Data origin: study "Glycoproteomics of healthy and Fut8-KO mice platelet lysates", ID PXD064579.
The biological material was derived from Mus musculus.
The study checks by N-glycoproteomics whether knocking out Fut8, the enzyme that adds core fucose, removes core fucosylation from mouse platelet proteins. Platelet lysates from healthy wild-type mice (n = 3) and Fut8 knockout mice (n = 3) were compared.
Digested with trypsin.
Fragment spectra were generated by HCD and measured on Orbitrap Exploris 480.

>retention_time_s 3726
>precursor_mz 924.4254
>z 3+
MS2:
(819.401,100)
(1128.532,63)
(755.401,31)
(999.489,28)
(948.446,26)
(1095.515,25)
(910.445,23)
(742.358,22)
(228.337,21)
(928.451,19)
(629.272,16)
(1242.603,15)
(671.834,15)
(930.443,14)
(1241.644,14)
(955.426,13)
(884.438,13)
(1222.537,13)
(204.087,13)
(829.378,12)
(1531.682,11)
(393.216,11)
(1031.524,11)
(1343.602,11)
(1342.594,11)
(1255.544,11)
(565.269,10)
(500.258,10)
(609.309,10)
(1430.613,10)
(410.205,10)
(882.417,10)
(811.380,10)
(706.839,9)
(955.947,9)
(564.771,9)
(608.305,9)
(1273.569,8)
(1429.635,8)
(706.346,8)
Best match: AYHEQLSVAEITSSC[Carbamidomethyl]FEPNSQM[Oxidation]VK - 99%
Theoretical neutral mass: 2770.2578 Da
Error: -1.2 ppm
Share of listed intensity explained: 73%
Cleavages seen: 14 of 23
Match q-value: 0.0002
Protein's organism: Mus musculus
Observed mass: 2770.254 Da
Order not shown by the fragments: A1-Q5, I11-T12, P18-N19, S20-Q21, M22-K24
Peak assignments: y3 +M[Oxidation]VK 393.216; y5 +SQ 608.305; y7 +PN 819.401; y7++ 410.205; y8 +E 948.446; y9 +F 1095.515; y10 +C[Carbamidomethyl] 1255.544; y11 +S 1342.594; b5 629.272; b6 +L 742.358; b7 +S 829.378; b8 +V 928.451; b9 +A 999.489; b10 +E 1128.532; b10++ 564.771; b12++ +IT 671.834; y7-CH4SO 755.401; y8-H2O 930.443; b7-H2O 811.380; b8-H2O 910.445; b13-H2O++ 706.346; b13-NH3++ 706.839; b10++ isotope 565.269; y11 isotope 1343.602